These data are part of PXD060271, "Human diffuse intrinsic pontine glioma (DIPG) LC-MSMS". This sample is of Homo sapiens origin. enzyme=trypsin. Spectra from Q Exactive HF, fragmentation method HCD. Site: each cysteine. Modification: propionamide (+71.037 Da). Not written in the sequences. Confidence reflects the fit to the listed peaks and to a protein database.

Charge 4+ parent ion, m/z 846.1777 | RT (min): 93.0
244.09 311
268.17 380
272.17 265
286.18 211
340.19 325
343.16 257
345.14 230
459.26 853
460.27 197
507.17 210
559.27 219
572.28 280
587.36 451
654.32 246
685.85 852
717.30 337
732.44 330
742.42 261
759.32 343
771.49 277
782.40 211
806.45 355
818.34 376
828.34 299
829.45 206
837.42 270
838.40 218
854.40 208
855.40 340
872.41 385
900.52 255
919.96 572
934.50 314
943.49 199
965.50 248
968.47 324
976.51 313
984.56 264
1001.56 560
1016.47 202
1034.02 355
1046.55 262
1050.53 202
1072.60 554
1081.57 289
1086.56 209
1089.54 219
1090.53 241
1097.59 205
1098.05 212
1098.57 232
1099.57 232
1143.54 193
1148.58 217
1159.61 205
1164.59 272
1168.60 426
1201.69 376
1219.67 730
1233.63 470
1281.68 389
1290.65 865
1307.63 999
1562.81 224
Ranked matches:
1. SNSQQDVILTTQDIFEDDIFATEAIKPSQK: 90%
Modified residues: none | Matched intensity: 40% | Protein: WASH complex subunit 2A (WASHC2A, Q641Q2) | Residues: 1221-1250 | Organism: Homo sapiens | Precursor neutral mass: 3380.682 Da
Fragment ions: 459.26 y4, 587.36 y5, 900.52 y8, 1001.56 y9, 1072.60 y10, 1219.67 y11, 1562.81 y14, 919.96 y16++, 976.51 y17++, 1034.02 y18++, 1098.05 y19++, 1148.58 y20++, 837.42 y22+++, 759.32 b7, 872.41 b8, 1086.56 b10, 984.56 y9-NH3, 1089.54 y19-NH3++, 854.40 b8-H2O, 855.40 b8-NH3, 968.47 b9-NH3, 343.16 int. QDV, 345.14 int. TQD, 507.17 int. FEDD